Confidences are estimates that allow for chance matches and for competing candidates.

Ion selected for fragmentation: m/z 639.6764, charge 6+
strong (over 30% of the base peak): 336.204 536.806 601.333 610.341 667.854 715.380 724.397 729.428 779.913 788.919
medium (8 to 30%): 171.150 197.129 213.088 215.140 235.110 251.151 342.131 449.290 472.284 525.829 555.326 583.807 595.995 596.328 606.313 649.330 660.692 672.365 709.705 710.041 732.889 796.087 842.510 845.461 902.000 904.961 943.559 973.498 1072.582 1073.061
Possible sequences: {"VVHIIQSREPSLKNSNPDEIEIDFETLKPS[Formyl]TLR": "25%", "VVHIIQSREPSLKNSNPDEIEIDFETLKPST[Formyl]LR": "15%"}
The peaks do not settle the modification site.
Measured neutral mass: 3832.015 Da
Explained peaks (first sequence): 171.150 a2; 197.129 internal-TL-H2O; 213.088 internal-PD; 215.140 internal-TL; 251.151 internal-HI; 336.204 b3; 342.131 internal-PDE; 449.290 b4; 472.284 y8(2+); 536.806 y9(2+); 583.807 y30(6+); 601.333 y5; 610.341 y10(2+); 667.854 y11(2+); 672.365 b18(3+); 715.380 b19(3+); 724.397 y12(2+); 729.428 y6; 779.913 y13-H2O(2+); 788.919 y13(2+); 796.087 b21(3+); 842.510 y7; 845.461 y14(2+); 902.000 b16(2+); 943.559 y8

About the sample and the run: Sample organism: Homo sapiens. Sample details: strain: HEK293T; material: Myc-BRD4 immunoprecipitate gel band; genotype: overexpression of Myc-BRD4. The sample was digested using trypsin. Recorded with HCD fragmentation (instrument: Orbitrap Fusion Lumos).